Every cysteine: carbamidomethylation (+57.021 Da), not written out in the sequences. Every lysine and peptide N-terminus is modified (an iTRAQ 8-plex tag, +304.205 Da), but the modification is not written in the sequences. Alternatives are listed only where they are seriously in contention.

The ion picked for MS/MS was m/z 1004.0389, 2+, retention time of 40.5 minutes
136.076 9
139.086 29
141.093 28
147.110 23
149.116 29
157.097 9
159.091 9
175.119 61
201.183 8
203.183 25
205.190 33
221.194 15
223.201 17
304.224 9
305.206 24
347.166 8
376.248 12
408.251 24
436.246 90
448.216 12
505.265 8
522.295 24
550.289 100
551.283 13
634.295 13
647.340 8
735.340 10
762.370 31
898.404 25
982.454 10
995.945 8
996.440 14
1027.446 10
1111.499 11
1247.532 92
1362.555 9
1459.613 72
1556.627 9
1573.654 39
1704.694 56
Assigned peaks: 175.119 y1; 376.248 b1
Ranking:
- ALELSGGVSDDAVVSQR (low)

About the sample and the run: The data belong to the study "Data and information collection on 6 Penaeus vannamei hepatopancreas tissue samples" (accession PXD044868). organism=Penaeus vannamei. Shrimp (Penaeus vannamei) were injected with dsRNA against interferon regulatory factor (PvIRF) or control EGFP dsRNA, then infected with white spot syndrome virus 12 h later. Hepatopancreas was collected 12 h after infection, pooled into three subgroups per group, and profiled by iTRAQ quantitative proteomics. Sample details: material: hepatopancreas; treatment: white spot syndrome virus infection; time: 12 h post infection. Proteins were digested with trypsin. Data acquired on Q Exactive HF.